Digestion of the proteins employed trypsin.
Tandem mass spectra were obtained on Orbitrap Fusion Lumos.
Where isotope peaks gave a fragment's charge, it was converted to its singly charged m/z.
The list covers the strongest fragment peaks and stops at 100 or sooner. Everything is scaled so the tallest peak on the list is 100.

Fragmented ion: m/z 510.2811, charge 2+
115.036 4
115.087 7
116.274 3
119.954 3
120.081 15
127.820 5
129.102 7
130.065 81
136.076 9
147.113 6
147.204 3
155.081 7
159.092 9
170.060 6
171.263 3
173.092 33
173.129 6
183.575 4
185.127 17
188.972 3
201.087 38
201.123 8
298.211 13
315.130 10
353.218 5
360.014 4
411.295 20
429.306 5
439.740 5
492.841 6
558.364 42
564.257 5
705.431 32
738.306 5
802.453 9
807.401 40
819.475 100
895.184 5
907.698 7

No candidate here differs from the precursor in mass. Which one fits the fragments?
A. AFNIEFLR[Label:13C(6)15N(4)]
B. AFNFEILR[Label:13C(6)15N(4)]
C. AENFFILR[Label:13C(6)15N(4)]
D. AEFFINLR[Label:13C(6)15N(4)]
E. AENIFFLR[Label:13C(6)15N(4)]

AENFFILR[Label:13C(6)15N(4)] (C).

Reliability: 99%
Fragment matches:
185.127	y1
298.211	y2
411.295	y3
558.364	y4
705.431	y5
353.218	y5 2+
819.475	y6
201.087	b2
315.130	b3
802.453	y6-NH3
173.092	a2
120.081	immonium F